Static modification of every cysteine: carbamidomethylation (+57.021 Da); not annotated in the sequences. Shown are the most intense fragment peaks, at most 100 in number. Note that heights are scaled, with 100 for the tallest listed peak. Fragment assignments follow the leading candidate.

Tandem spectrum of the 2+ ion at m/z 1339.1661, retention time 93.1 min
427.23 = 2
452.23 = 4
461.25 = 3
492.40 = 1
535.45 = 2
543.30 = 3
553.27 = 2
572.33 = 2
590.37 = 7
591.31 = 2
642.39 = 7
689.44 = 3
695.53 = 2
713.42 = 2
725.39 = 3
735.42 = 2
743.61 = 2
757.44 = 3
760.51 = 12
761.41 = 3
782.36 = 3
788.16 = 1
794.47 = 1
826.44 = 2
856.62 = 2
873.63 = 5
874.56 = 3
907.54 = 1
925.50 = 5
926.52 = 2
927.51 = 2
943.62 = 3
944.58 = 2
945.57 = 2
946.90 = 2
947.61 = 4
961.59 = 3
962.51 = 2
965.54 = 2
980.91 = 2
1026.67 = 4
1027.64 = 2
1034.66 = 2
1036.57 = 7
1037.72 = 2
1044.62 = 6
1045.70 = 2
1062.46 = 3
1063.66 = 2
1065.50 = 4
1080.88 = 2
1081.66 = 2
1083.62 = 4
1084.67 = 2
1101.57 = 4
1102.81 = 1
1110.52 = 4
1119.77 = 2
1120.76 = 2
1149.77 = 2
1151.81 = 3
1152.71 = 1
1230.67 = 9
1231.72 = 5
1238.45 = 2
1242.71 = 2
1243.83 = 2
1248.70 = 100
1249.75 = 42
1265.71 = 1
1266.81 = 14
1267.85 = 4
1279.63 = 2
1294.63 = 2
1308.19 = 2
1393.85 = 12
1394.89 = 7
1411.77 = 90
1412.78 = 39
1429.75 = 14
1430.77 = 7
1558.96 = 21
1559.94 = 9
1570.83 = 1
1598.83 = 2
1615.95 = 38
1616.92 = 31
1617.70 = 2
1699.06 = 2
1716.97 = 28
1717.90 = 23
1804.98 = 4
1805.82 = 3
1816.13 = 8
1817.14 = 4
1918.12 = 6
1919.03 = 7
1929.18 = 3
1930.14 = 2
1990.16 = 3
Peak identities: y3 +WQK at 461.25; y4 +E at 590.37; y5 +V at 689.44; y6 +A at 760.51; y7 +I at 873.63; y8 +Y at 1036.57; y9 +D at 1151.81; y10 +P at 1248.70; y11 +Y at 1411.77; y12 +F at 1558.96; y13 +G at 1615.95; y14 +T at 1716.97; y15 +V at 1816.13; y16 +L at 1929.18; b9 at 961.59; b12 +TGF at 1266.81; b13 +Y at 1429.75; b16 +PDY at 1804.98; b17 +I at 1918.12; y6-NH3 at 743.61; y7-NH3 at 856.62; y10-H2O at 1230.67; y11-H2O at 1393.85; y14-H2O at 1699.06; b9-H2O at 943.62; b10-H2O at 1044.62; b11-H2O at 1101.57; y4 13C at 591.31; y6 13C at 761.41; y7 13C at 874.56; b9-H2O 13C at 944.58; b9 13C at 962.51; y8 13C at 1037.72; b10-H2O 13C at 1045.70; y9 13C at 1152.71; y10 13C at 1249.75; b12 13C at 1267.85; y11 13C at 1412.78; b13 13C at 1430.77; y12 13C at 1559.94; y13 13C at 1616.92; y14 13C at 1717.90; b16 13C at 1805.82; y15 13C at 1817.14; b17 13C at 1919.03; y16 13C at 1930.14
Best candidate: STLSVTCLVTGFYPDYIAVEWQK, 99%
PTMs: only the fixed ones
Elemental formula: C124H185N27O37S
Precursor error: +1.2 ppm
Bond coverage: 14 of 22
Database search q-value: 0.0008
Measured neutral mass: 2676.318 Da

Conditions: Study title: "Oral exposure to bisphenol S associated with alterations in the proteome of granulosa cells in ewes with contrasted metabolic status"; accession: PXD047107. Taxonomy: Ovis aries. Recorded for this sample: strain: Ile-de-France; material: granulosa cells from preovulatory follicles; fraction: gel band 2. The protein sample was treated with trypsin for digestion. MS used: LTQ Orbitrap Velos. Fragment m/z values are accurate only to about 0.5.